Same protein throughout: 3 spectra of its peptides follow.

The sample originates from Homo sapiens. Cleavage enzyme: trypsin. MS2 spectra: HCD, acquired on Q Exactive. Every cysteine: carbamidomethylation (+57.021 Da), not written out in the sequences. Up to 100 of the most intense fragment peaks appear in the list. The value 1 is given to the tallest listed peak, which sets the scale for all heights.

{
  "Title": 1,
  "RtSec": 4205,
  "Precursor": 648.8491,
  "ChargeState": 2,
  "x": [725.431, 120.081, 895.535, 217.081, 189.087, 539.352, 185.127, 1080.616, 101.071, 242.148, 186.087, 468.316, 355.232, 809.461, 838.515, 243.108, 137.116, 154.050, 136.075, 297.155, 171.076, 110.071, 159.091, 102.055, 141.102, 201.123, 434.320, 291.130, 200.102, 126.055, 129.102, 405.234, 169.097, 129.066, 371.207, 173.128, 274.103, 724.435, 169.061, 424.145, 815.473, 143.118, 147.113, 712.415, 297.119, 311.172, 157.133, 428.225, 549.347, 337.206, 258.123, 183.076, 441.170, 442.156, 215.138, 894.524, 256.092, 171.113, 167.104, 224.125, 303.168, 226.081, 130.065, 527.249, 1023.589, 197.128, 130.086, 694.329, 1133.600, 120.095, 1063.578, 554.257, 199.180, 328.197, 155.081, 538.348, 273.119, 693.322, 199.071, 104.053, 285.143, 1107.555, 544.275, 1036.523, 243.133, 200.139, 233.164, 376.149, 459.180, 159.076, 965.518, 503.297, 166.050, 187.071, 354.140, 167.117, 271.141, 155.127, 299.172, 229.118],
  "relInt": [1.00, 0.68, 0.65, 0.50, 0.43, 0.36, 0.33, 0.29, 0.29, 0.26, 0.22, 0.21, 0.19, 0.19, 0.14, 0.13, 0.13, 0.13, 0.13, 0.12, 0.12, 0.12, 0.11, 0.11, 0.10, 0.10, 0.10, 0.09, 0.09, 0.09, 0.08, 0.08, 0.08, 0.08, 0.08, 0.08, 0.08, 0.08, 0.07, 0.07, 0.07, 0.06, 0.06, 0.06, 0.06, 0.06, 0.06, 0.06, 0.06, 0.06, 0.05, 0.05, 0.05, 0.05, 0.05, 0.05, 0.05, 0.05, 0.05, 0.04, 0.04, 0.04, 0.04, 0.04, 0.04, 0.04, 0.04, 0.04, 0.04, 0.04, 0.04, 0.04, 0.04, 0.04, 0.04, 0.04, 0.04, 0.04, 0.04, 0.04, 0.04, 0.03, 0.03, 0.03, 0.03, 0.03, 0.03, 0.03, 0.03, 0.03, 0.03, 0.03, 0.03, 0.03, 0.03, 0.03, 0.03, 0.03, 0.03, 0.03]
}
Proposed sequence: SEGQGIWALLGR(+10.01) (confidence 0.99)
Ion assignments:
- Q immonium, 101.071
- E immonium, 102.055
- internal GI-CO, 143.118
- internal EG-CO, 159.076
- W immonium, 159.091
- y1-H2O, 167.117
- internal EG-H2O, 169.061
- internal GI, 171.113
- y1, 185.127
- internal GQ, 186.087
- internal EG, 187.071
- a2, 189.087
- b2-H2O, 199.071
- b2, 217.081
- y2, 242.148
- internal GQG, 243.108
- b3-H2O, 256.092
- internal WA, 258.123
- b3, 274.103
- internal QGI, 299.172
- y3, 355.232
- internal IWA, 371.207
- internal GIWA, 428.225
- b5-H2O, 441.170
- b5-NH3, 442.156
- b5, 459.180
- y4, 468.316
- y5, 539.352
- b6-H2O, 554.257
- y6, 725.431
- y7, 838.515
- y8, 895.535
- y9, 1023.589
- y10, 1080.616

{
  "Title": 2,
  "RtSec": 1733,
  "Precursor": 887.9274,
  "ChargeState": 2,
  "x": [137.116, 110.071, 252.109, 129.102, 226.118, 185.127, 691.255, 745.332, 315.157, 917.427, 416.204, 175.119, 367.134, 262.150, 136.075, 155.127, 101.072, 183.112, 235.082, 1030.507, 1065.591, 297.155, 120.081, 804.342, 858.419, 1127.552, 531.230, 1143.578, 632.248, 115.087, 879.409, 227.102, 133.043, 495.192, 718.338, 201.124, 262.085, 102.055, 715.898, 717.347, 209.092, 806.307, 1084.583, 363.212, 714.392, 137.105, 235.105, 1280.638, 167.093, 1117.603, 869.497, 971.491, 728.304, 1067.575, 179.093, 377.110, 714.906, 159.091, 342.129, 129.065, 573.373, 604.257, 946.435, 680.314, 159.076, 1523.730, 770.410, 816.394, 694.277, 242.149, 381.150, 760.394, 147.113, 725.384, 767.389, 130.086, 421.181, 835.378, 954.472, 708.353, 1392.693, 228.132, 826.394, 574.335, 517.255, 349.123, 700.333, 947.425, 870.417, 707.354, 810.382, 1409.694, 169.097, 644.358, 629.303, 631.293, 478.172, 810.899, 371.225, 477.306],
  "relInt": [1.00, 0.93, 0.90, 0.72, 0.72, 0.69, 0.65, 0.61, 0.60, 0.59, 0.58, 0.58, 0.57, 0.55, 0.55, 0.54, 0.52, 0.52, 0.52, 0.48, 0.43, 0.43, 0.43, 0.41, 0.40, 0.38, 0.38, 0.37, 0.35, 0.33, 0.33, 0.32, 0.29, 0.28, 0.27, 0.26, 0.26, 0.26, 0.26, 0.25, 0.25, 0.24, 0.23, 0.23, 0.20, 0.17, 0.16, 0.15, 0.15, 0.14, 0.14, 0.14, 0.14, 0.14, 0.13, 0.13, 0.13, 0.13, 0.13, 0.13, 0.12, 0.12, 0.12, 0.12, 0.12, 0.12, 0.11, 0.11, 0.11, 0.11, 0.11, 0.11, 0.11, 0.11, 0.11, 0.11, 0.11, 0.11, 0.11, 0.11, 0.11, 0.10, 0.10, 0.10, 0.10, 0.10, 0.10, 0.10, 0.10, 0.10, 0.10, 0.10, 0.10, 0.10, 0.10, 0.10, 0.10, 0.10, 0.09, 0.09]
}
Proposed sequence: NHDQHLLLLCDTCK(+8.01) (confidence 0.99)
Ion assignments:
- Q immonium, 101.072
- H immonium, 110.071
- C(cam) immonium, 133.043
- y1-H2O, 137.116
- y1, 155.127
- b2-NH3, 235.082
- b2, 252.109
- y2, 315.157
- b3-H2O, 349.123
- b3, 367.134
- internal CDT, 377.110
- internal HDQ, 381.150
- y3, 416.204
- b4-NH3, 478.172
- b4, 495.192
- y4, 531.230
- a5, 604.257
- b5, 632.248
- b11++, 680.314
- y5, 691.255
- b6-NH3, 728.304
- b6, 745.332
- y6, 804.342
- b7, 858.419
- precursor-NH3++, 879.409
- y7, 917.427
- b8-NH3, 954.472
- b8, 971.491
- y8, 1030.507
- b9, 1084.583
- y9, 1143.578
- y10, 1280.638
- y12, 1523.730

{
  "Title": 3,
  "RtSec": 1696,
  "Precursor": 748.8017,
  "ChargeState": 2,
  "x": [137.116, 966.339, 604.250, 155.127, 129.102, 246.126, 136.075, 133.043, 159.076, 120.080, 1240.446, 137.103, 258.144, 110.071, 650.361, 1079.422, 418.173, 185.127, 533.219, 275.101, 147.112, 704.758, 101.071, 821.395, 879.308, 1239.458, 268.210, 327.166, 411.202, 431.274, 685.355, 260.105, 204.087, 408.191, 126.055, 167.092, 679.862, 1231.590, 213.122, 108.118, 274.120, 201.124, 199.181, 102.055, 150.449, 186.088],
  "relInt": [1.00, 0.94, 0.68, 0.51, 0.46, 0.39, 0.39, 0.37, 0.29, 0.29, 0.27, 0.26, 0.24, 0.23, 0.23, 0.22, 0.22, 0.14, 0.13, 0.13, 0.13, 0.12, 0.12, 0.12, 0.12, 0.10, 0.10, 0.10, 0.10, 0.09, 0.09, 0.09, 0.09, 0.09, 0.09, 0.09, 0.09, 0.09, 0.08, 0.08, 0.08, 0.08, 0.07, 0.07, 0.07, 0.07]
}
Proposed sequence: TGVCISCDAGMCR(+10.01) (confidence 0.99)
Ion assignments:
- C(cam) immonium, 133.043
- b2, 159.076
- y1, 185.127
- b3, 258.144
- internal AGM, 260.105
- b4, 418.173
- y4, 533.219
- y5, 604.250
- y7, 879.308
- y8, 966.339
- y9, 1079.422
- y10, 1239.458

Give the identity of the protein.
PHD finger protein 14 (PHF14, O94880).

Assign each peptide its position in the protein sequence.
TGVCISCDAGMCR (452-464), SEGQGIWALLGR (677-688), NHDQHLLLLCDTCK (734-747).

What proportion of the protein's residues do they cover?
They cover 39 of 948 residues (4%).